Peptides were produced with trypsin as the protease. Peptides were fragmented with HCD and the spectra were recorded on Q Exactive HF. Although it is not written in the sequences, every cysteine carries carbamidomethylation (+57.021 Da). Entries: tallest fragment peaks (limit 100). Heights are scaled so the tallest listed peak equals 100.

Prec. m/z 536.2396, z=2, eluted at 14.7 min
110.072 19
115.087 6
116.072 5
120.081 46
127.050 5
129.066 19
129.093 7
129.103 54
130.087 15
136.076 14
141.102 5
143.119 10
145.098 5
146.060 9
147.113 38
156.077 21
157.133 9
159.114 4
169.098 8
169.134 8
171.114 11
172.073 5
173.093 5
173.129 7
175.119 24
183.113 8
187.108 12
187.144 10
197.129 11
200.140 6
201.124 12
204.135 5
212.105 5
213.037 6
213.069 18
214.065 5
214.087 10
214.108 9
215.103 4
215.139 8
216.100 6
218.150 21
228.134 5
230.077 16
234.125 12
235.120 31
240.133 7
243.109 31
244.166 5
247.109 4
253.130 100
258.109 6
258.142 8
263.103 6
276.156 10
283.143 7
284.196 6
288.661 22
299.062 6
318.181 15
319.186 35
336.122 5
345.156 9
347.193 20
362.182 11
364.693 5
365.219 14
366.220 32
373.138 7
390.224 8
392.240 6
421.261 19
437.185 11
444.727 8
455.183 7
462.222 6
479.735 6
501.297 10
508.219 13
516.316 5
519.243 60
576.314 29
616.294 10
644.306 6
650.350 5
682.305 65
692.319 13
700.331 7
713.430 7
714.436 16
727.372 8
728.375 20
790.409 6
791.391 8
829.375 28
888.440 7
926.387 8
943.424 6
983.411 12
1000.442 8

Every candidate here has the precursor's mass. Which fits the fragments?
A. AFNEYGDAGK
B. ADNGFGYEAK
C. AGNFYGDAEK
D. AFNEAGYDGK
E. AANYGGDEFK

AGNFYGDAEK, candidate C.

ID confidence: 99%
Peaks accounted for: imm(F) (120.081), b(2) (129.066), y(1)-H2O (129.103), y(1)-NH3 (130.087), imm(Y) (136.076), y(1) (147.113), b(3) (243.109), y(2) (276.156), int YGD (336.122), y(3) (347.193), int GDAE (373.138), y(4) (462.222), y(5) (519.243), y(6) (682.305), y(7) (829.375), y(8)-NH3 (926.387), y(8) (943.424), y(9)-NH3 (983.411), y(9) (1000.442)